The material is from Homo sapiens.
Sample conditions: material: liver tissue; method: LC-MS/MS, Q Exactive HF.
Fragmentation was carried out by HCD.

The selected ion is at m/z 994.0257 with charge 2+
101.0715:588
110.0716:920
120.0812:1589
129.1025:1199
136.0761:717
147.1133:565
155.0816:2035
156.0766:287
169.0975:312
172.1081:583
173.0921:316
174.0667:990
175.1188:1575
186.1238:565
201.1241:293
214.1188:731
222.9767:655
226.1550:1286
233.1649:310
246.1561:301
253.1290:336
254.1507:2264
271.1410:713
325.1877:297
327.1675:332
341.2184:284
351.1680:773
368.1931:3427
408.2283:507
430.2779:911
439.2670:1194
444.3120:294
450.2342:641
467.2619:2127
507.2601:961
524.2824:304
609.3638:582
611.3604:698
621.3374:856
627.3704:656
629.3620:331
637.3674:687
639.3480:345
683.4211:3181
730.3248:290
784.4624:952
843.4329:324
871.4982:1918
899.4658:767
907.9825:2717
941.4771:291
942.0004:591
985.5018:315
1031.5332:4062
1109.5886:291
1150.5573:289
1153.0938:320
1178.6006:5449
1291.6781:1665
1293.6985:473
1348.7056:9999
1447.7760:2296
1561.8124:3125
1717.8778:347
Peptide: ATPGVNVGLFC(cam)STPGVALAR
Confidence: secure, 99%
Modifications: carbamidomethylation on C11
Formula: C87H143N25O26S
Mass error: +0.6 ppm
Explained intensity: 76%
Annotation: imm F = 120.0812 | b2-H2O+ = 155.0816 | b2+ = 173.0921 | y1+ = 175.1188 | internal VN-CO = 186.1238 | internal VN = 214.1188 | y2+ = 246.1561 | internal PGV = 254.1507 | internal GVN = 271.1410 | internal PGVA = 325.1877 | b4+ = 327.1675 | internal GVAL = 341.2184 | internal PGVN = 368.1931 | b5-H2O+ = 408.2283 | y4+ = 430.2779 | internal PGVNV = 467.2619 | y10-H2O++ = 507.2601 | internal PGVNVG = 524.2824 | b7-H2O+ = 621.3374 | b7+ = 639.3480 | y7+ = 683.4211 | y8+ = 784.4624 | y9+ = 871.4982 | y18-NH3++ = 899.4658 | y18++ = 907.9825 | parent-NH3++ = 985.5018 | y10+ = 1031.5332 | y11+ = 1178.6006 | y12+ = 1291.6781 | y13+ = 1348.7056 | y14+ = 1447.7760 | y15+ = 1561.8124